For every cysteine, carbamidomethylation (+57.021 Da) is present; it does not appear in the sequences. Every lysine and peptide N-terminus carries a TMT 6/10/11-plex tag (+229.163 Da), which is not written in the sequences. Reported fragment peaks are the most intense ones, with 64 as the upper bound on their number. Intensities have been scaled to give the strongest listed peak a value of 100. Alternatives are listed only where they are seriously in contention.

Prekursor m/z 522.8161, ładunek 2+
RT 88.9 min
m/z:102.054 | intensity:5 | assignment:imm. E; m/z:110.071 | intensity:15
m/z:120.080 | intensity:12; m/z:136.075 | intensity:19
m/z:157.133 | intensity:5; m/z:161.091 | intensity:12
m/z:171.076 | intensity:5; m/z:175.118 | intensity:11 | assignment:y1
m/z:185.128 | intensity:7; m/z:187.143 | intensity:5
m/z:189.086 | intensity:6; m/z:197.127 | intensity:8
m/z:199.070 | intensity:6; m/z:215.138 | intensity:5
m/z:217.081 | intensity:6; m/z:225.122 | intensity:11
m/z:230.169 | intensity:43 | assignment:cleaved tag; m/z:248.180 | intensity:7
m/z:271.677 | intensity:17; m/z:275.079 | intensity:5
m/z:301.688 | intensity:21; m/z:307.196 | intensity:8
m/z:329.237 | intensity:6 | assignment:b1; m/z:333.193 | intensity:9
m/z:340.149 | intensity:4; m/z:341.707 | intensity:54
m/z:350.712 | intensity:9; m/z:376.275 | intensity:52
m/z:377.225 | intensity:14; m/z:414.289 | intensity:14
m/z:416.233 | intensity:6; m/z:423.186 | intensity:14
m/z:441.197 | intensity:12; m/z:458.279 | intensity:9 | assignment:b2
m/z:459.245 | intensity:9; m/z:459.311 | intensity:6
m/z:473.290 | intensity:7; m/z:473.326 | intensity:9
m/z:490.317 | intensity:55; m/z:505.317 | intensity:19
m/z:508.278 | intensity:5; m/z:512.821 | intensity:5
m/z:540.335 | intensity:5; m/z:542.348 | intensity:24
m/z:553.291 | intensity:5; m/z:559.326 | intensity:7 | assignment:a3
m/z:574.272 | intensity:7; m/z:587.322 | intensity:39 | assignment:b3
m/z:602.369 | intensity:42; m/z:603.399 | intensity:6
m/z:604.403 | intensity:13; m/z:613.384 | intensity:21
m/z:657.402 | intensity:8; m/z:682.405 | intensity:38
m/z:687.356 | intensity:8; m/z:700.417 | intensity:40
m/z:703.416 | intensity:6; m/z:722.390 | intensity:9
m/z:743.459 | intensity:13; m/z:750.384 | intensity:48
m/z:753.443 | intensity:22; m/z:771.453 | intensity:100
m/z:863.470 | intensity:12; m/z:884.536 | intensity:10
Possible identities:
1) VEELLGR - 0.80
2) other - 0.20

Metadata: Derived from Felis catus. Sample conditions: material: kidney cortex. Protease: trypsin. Acquisition instrument: Orbitrap Fusion Lumos.